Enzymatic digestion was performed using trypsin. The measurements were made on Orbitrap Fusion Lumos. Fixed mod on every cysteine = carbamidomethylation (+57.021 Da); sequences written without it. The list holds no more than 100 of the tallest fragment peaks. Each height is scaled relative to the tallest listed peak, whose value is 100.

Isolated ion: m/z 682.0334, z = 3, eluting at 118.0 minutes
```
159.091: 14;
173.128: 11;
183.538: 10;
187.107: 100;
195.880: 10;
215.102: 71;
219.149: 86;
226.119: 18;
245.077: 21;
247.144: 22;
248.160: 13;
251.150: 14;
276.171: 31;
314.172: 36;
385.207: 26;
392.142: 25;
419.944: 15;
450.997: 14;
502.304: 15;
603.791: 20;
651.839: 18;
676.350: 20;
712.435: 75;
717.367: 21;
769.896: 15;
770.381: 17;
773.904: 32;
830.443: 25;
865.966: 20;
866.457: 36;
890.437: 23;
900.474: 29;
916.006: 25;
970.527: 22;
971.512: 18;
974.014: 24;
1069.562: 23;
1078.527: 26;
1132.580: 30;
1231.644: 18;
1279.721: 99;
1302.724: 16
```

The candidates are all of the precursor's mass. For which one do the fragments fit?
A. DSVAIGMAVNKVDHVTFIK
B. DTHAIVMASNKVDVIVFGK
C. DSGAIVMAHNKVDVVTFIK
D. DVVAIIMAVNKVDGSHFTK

D
Matching the b and y ions to the spectrum gives 0 for A, 0 for B, 0 for C and 13 for D.

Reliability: near certain, 99%
Identified fragments: [(187.107, "a2"), (215.102, "b2"), (248.160, "y2"), (314.172, "b3"), (385.207, "b4"), (651.839, "y12++"), (676.350, "y6"), (717.367, "y13++"), (773.904, "y14++"), (830.443, "y15++"), (865.966, "y16++"), (890.437, "y8"), (1132.580, "y10"), (1231.644, "y11")]